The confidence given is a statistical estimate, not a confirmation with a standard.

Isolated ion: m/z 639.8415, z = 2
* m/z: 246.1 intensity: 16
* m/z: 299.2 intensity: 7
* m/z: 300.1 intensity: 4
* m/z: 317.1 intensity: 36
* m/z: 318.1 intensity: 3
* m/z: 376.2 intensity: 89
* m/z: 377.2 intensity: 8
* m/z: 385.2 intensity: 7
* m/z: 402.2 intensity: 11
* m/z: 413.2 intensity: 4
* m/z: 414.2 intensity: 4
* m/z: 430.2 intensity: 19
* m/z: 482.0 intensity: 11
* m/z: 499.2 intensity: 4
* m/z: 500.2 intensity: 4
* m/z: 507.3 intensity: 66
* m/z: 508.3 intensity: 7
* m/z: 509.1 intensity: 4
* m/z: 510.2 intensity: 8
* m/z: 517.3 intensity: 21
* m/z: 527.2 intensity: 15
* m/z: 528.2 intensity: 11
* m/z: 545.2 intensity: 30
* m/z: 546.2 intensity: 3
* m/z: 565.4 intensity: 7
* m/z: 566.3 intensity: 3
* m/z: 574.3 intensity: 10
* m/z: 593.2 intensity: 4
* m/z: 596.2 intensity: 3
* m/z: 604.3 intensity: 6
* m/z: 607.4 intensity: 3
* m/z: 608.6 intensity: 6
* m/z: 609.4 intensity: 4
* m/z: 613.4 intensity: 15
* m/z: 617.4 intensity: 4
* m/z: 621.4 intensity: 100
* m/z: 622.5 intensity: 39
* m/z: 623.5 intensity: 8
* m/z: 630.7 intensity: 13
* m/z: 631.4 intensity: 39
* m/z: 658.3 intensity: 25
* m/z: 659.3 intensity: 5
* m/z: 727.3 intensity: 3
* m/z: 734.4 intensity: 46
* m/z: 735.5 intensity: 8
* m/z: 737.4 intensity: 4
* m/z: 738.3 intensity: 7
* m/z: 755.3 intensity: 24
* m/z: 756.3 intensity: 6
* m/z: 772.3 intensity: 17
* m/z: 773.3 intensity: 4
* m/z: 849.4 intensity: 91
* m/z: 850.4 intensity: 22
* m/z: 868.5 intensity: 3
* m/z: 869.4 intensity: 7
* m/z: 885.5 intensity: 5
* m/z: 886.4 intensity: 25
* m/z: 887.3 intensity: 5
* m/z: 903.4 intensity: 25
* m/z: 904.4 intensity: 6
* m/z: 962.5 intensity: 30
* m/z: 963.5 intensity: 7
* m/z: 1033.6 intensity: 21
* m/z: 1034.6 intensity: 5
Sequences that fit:
1. MNALDLNMK(+229.16) (very strong)
Chemical formula: C51[13C]4H96N13[15N]O16S2 | Mass error: +0.8 ppm | Explained intensity: 84% | Precursor neutral mass: 1277.668 Da | Stretches of unproven order: none
Identified fragments: b2 246.1, b3-H2O 299.2, b3 317.1, y1 376.2, y1 isotope 377.2, a4 402.2, b4-NH3 413.2, b4 430.2, y6^2 482.0, y2 507.3, y2 isotope 508.3, y7^2 or a5 517.3, b5-H2O 527.2, b5 545.2, b5 isotope 546.2, y8^2 574.3, y3-NH3 604.3, y3 621.4, y3 isotope 622.5, precursor-H2O^2 630.7, b6 658.3, b6 isotope 659.3, y4 734.4, y4 isotope 735.5, b7-NH3 755.3, b7-NH3 isotope 756.3, b7 772.3, b7 isotope 773.3, y5 849.4, y5 isotope 850.4, b8-H2O 885.5, b8-NH3 886.4, b8-NH3 isotope 887.3, b8 903.4, b8 isotope 904.4, y6 962.5, y6 isotope 963.5, y7 1033.6, y7 isotope 1034.6

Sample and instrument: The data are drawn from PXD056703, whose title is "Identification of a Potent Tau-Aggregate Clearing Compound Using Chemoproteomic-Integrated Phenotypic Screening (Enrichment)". The sample analysed here came from Homo sapiens. Digestion was done with trypsin. Spectra from Orbitrap Fusion Lumos, fragmentation method CID. Fragment tolerance: 0.5 m/z.